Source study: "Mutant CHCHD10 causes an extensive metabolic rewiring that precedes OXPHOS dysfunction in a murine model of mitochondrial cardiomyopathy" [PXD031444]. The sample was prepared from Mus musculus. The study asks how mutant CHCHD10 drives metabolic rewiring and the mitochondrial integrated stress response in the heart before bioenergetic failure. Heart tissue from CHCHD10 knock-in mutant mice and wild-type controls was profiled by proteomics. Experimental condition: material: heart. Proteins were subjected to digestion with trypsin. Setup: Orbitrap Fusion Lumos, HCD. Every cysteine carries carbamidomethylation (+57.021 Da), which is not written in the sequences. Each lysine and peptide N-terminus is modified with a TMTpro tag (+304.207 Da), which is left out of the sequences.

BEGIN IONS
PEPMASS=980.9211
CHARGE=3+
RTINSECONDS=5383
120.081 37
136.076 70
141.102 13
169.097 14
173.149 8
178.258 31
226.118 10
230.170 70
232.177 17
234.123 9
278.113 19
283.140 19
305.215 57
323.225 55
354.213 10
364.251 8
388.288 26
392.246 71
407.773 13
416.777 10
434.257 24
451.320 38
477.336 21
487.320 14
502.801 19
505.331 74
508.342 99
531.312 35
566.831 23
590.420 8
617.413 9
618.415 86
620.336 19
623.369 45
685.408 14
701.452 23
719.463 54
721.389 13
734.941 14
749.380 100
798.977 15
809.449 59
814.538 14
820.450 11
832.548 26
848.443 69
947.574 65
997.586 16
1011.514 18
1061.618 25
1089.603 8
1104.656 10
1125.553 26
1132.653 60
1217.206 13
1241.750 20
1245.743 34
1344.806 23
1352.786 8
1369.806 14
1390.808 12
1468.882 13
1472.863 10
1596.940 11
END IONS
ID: SIITLDGGALVQVQKWDGK, probability 99%
Theoretical neutral mass: 2939.7266 Da; Precursor mass error: +5.1 ppm; Share of listed intensity explained: 57%; Bond coverage: 17 of 18; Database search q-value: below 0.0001; Protein match: Fatty acid-binding protein, adipocyte (Fabp4, P04117); Residues: 83-101; Organism: Mus musculus; Measured neutral mass: 2939.741 Da
Marked peaks: y1 = 451.320, y2 = 508.342, y3 = 623.369, y4 = 809.449, y5 = 1241.750, y6 = 1369.806, y6^2 = 685.408, y7 = 1468.882, y7^2 = 734.941, y8 = 1596.940, y8^2 = 798.977, y13^2 = 997.586, b1 = 392.246, b2 = 505.331, b3 = 618.415, b4 = 719.463, b5 = 832.548, b6 = 947.574, b8 = 1061.618, b9 = 1132.653, b10 = 1245.743, b11 = 1344.806, b12 = 1472.863, b17^2 = 1217.206, y6-17 = 1352.786, b2-18 = 487.320, b4-18 = 701.452, b5-18 = 814.538, a1 = 364.251, a2 = 477.336, a3 = 590.420, a9 = 1104.656, intact tag = 305.215